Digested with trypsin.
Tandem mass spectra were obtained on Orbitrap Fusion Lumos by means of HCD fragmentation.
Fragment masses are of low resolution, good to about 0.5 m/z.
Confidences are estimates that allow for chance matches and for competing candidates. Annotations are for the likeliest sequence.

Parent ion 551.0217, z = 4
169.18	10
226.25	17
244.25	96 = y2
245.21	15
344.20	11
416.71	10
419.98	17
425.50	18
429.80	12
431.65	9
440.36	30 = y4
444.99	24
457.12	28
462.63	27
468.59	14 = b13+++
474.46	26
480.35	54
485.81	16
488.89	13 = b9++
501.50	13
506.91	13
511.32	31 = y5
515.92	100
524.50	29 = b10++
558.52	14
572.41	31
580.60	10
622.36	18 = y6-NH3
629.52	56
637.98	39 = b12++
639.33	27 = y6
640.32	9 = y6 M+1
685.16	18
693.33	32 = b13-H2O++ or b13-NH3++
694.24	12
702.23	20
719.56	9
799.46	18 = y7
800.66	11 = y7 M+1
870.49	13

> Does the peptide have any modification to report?
Yes, as follows: carbamidomethylation on C14.

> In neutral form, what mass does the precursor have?
The value is 2200.058 Da, the product of (m/z − 1.00728) and 4.

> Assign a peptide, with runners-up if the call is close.
QSPFHGNHAAINQC(+57.02)QAPVPK
Match probability: 99%

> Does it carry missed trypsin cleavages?
No, none.

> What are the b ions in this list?
b9, b10, b12 and b13.

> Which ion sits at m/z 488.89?
The ion b9++ gives the peak at m/z 488.89; it corresponds to the first 9 residues (QSPFHGNHA), charge 2+.